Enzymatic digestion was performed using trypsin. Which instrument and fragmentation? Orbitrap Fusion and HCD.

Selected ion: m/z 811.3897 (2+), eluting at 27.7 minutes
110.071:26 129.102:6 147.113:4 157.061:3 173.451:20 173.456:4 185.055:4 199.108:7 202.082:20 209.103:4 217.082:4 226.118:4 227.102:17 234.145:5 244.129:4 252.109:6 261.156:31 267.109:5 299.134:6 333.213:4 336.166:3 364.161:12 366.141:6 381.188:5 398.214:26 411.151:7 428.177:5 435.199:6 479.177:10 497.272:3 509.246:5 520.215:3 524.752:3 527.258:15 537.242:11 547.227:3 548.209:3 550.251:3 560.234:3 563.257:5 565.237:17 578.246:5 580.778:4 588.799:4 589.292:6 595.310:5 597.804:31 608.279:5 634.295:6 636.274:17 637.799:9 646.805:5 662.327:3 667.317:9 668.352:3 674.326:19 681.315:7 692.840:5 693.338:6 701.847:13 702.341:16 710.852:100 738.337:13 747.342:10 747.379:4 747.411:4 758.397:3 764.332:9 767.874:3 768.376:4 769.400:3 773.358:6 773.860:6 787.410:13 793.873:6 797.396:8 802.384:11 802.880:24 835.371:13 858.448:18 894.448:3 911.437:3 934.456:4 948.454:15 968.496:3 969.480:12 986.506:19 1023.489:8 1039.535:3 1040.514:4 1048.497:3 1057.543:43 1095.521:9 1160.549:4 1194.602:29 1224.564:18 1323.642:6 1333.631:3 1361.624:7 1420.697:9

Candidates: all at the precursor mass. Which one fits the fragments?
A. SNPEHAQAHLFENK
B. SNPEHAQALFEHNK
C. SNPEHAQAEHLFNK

It is B, SNPEHAQALFEHNK. Series b and y, matched ions: 23 for A, 29 for B and 23 for C.

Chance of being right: 99%
Peak assignments:
y1: 147.113
y2: 261.156
y3: 398.214
y4: 527.258
y5: 674.326
y6: 787.410
y7: 858.448
y8: 986.506
y9: 1057.543
y10: 1194.602
y10^2: 597.804
y11: 1323.642
y11^2: 662.327
y12: 1420.697
y12^2: 710.852
y13^2: 767.874
b2: 202.082
b3: 299.134
b4: 428.177
b5: 565.237
b6: 636.274
b7: 764.332
b8: 835.371
b9: 948.454
b10: 1095.521
b11: 1224.564
b12: 1361.624
b12^2: 681.315
b13^2: 738.337
y1-18: 129.102
y2-17: 244.129
y3-17: 381.188
y4-18: 509.246
y6-18: 769.400
y8-18: 968.496
y8-17: 969.480
y9-18: 1039.535
y9-17: 1040.514
y10-18^2: 588.799
y10-17^2: 589.292
y12-18^2: 701.847
y12-17^2: 702.341
b2-17: 185.055
b4-17: 411.151
b5-18: 547.227
b5-17: 548.209
a5: 537.242
a6: 608.279
a12: 1333.631
p-18^2: 802.384
p-17^2: 802.880
PE-28 internal: 199.108
HA internal: 209.103
PE internal: 227.102
HN internal: 252.109
EH internal: 267.109
PEH internal: 364.161
PEHA internal: 435.199
PEHAQ internal: 563.257
PEHAQA internal: 634.295
H immonium: 110.071
y13^2 13C: 768.376